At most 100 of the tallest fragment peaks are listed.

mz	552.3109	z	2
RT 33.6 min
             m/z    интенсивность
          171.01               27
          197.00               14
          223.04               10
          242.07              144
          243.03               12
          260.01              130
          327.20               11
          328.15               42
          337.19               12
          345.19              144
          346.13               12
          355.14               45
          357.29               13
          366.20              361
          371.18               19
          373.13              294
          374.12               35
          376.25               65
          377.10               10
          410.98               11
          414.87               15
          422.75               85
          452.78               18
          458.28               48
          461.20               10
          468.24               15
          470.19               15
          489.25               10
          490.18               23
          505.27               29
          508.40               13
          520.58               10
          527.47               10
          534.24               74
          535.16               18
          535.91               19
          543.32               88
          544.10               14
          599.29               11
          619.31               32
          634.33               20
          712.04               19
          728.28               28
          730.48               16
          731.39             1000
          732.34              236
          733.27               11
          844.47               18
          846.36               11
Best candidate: STALPEEK(tmt), 0.99
Formula: C45[13C]4H83N10[15N]O17
Precursor mass error: -0.0 ppm
Matched intensity: 83%
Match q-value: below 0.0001
Organism: Homo sapiens
Measured neutral mass: 1102.607 Da
What each peak is: b2-H2O = 171.01 | b3-H2O = 242.07 | b3 = 260.01 | a4 = 345.19 | b4-H2O = 355.14 | y4++ = 366.20 | b4 = 373.13 | b4 M+1 = 374.12 | y1 = 376.25 | y1 M+1 = 377.10 | y5++ = 422.75 | y6++ = 458.28 | y2 = 505.27 | prec-H2O++ = 543.32 | b7 = 728.28 | y4 = 731.39 | y4 M+1 = 732.34

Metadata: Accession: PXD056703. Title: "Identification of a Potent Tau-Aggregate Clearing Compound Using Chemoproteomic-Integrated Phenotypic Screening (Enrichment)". The specimen is from Homo sapiens. For digestion, trypsin was used. These are CID spectra acquired on Orbitrap Fusion Lumos. MS2 resolution: low (0.5 m/z tolerance).